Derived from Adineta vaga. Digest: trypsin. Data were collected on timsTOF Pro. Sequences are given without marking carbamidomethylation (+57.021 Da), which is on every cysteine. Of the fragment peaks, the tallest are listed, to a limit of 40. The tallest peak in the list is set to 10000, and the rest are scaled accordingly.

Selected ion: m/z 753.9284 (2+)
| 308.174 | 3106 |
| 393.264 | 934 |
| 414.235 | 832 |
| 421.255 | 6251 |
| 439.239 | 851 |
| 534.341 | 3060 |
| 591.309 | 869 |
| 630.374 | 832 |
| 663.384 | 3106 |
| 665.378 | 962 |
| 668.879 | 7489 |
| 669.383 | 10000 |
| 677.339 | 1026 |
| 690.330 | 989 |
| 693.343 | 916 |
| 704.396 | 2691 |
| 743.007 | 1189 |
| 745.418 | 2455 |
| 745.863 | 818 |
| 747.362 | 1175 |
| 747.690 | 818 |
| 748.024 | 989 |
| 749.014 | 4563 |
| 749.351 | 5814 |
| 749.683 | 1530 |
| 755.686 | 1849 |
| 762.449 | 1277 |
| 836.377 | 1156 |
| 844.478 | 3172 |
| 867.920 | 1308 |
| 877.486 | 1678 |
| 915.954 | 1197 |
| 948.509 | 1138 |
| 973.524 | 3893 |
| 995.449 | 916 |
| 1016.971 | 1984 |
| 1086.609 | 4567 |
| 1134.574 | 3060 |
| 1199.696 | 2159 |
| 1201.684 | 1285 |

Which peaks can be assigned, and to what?
308.174 = b3; 393.264 = a4; 421.255 = b4; 439.239 = b8^2; 534.341 = b5; 630.374 = y6; 668.879 = y12^2; 669.383 = y12^2 M+1; 704.396 = y13^2; 745.418 = y7; 762.449 = b7; 877.486 = b8; 948.509 = b9; 973.524 = y9; 1086.609 = y10; 1134.574 = b11; 1199.696 = y11

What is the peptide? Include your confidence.
  VAHLLDIDAADLIK: confident

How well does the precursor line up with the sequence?
Theoretical m/z 753.9299; mass error -2.1 ppm.

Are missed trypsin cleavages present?
No missed cleavages.

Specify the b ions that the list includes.
b3, b4, b5, b7, b8, b9 and b11.

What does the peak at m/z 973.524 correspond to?
At m/z 973.524: y9, corresponding to the last 9 residues (DIDAADLIK), charge 1+.